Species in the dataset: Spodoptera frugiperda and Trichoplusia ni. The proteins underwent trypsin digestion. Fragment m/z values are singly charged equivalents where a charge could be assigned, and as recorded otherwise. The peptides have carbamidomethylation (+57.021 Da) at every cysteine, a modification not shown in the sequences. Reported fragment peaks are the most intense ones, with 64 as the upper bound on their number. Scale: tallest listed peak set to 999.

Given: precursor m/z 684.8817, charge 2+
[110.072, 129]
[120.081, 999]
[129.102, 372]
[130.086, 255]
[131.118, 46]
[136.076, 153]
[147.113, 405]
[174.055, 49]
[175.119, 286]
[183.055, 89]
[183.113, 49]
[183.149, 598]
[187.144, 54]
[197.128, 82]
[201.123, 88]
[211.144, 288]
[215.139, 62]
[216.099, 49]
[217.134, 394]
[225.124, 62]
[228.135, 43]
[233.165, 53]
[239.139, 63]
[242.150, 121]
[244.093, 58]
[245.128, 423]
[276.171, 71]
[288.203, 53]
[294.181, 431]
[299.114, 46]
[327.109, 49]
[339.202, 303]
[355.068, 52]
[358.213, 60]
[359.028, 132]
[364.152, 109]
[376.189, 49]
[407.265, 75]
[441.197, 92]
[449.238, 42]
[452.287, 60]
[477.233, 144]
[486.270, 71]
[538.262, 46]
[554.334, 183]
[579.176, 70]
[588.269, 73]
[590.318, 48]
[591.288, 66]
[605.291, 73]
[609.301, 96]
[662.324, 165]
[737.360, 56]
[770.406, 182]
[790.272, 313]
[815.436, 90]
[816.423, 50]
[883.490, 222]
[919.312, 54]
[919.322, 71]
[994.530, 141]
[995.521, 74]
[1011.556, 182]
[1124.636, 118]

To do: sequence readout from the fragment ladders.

The 2+ precursor at m/z 684.8817 corresponds to a neutral mass of 1367.749 Da.

Stepping through the y ions from the C-terminus, beginning from water plus a proton (19.018):
y1 147.113: +128.095 = K
y2 294.181: +147.068 = F
y3 407.265: +113.084 = L/I
y4 554.334: +147.069 = F
y6 770.406: +216.072 = a gap that fits D + T, or E + S (order open)
y7 883.490: +113.084 = L/I
y8 1011.556: +128.066 = Q
y9 1124.636: +113.080 = L/I
From the last y ion to the intact peptide (MH+): 244.12 = a gap that fits F + P, or L/I + M (order open)

b series, read from the N-terminus, starting from a proton (1.007):
b2 245.128: +244.121 = a gap that fits F + P, or L/I + M (order open)
b3 358.213: +113.085 = L/I
b4 486.270: +128.057 = Q
b(n) 815.436: +329.166 = residues not identified by this step

Together the steps give [244.121]LQL[216.072]FLFK, with each open stretch written as its mass. I and L are not distinguished.

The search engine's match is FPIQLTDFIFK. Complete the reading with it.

244.121 = FP (calculated 244.121)
216.072 = TD (calculated 216.075)
Peptide mass: 1367.749 Da (calculated).

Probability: 99%
Marked peaks:
120.081 → imm. F
183.149 → int PI-CO
294.181 → y2
245.128 → b2
147.113 → y1
217.134 → a2
129.102 → y1-H2O
339.202 → int PIQ
211.144 → int PI
130.086 → y1-NH3
883.490 → y7
554.334 → y4
770.406 → y6
1011.556 → y8
477.233 → int LTDF
994.530 → y8-NH3
242.150 → int IQ
1124.636 → y9
364.152 → int TDF
815.436 → b7
197.128 → int LT-H2O
407.265 → y3
276.171 → y2-H2O
486.270 → b4
215.139 → int LT
452.287 → int PIQL
358.213 → b3
187.144 → int LT-CO
376.189 → int DFI